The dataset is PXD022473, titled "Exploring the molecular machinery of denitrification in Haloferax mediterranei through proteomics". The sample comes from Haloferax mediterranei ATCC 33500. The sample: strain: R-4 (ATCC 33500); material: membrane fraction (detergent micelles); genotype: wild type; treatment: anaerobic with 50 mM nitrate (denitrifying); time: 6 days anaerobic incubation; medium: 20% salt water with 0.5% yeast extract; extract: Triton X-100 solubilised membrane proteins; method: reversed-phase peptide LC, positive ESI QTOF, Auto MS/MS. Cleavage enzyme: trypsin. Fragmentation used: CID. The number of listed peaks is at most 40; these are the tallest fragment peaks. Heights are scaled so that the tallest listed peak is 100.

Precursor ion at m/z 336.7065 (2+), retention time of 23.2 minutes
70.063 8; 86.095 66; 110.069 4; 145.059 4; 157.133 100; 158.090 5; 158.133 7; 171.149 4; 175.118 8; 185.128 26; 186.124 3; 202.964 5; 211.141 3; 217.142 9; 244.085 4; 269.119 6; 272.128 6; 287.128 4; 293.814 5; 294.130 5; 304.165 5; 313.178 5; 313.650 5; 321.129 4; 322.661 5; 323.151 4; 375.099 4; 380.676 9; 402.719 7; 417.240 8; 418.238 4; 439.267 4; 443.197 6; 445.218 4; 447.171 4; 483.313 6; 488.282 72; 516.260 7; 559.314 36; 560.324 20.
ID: LALGGNK
Assignment confidence: about even, 40%
Close rivals: none
Peak annotations: 86.10 = immonium L/I | 157.13 = a2 | 185.13 = b2 | 488.28 = y5 | 559.31 = y6